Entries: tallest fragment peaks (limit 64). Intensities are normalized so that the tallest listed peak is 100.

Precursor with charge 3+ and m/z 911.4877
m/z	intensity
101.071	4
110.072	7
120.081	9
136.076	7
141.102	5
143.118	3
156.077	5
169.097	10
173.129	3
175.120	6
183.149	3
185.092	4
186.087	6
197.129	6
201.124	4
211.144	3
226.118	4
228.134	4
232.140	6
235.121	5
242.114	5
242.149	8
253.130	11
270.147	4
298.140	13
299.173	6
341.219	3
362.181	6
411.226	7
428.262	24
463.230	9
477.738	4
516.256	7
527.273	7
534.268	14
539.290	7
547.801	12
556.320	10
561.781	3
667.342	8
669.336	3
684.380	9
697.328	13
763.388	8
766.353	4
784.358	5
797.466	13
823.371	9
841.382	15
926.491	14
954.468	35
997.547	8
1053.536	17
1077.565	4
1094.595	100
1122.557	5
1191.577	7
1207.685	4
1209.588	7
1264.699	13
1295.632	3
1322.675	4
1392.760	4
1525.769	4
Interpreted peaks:
- imm Q, 101.071
- imm H, 110.072
- imm Y, 136.076
- PA-CO internal, 141.102
- PA internal, 169.097
- SL-CO internal, 173.129
- y1, 175.120
- LP-CO internal, 183.149
- QG internal, 186.087
- a2, 197.129
- SL internal, 201.124
- LP internal, 211.144
- QP internal, 226.118
- y2, 232.140
- LQ internal, 242.149
- PAE internal, 298.140
- LQG internal, 299.173
- b3, 362.181
- LPAE internal, 411.226
- y4, 428.262
- b4, 463.230
- b9++, 477.738
- b5-H2O, 516.256
- b10++, 527.273
- b5, 534.268
- y5-NH3, 539.290
- y10++, 547.801
- y5, 556.320
- b11-H2O++, 561.781
- PAELQQ internal, 667.342
- a6, 669.336
- y6, 684.380
- b6, 697.328
- b15++, 763.388
- b7-H2O, 766.353
- b7, 784.358
- y7, 797.466
- b8-H2O, 823.371
- b8, 841.382
- b9, 954.468
- y9, 997.547
- b10, 1053.536
- y10-NH3, 1077.565
- y10, 1094.595
- b11-H2O, 1122.557
- y11, 1207.685
- b12-H2O, 1209.588
- y12, 1264.699
- b13-H2O, 1322.675
- y13, 1392.760
- b15, 1525.769
Putative peptide: [Gln->pyro-Glu]-QLHTAYSGLVSSLQGLPAELQQPVGR (prob. 99%)
Calculated monoisotopic mass: 2731.4293 Da; Precursor error: +4.4 ppm; Organism: Homo sapiens; Residues the ladder does not order: Q1-H3, S11-L13, A18-E19, P23-V24

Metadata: Organism of origin: Homo sapiens. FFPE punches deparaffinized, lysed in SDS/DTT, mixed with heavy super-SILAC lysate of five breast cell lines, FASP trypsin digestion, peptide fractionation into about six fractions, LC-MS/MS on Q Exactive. Sample details: material: breast tumour tissue (FFPE) spiked with super-SILAC mix. Protease: trypsin. Tandem mass spectra were obtained by HCD.